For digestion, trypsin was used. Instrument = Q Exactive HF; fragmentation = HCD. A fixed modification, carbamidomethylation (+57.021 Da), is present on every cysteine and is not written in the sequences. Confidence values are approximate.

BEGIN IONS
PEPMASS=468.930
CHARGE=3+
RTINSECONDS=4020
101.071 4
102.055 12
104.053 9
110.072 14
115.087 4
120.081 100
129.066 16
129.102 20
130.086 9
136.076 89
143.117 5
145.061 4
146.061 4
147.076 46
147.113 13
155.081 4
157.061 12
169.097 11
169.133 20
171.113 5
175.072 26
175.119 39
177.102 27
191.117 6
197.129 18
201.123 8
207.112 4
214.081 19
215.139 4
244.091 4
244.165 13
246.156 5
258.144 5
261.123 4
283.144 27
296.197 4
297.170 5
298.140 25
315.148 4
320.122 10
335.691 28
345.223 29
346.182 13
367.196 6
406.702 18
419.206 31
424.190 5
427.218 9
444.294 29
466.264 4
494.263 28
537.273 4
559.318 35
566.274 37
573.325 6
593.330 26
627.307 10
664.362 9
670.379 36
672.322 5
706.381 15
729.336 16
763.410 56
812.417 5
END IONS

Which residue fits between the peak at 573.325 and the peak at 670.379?
It works out to 97.054, which fits proline (P) (residue mass 97.053).

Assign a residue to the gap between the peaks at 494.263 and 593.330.
The two peaks differ by 99.067; this matches valine (V), residue mass 99.068.

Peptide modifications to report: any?
No modifications to list.

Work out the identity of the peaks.
147.113: y1 +K, 244.165: y2 +P, 573.325: y5 +VET, 670.379: y6 +P, 335.691: y6^2+, 169.097: b2 +PA, 298.140: b3 +E, 494.263: b5 +PV, 593.330: b6 +V, 664.362: b7 +A, 129.102: y1-18, 130.086: y1-17, 466.264: a5, 102.055: imm E

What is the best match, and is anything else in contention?
PAEPVVAAPVETPK - very high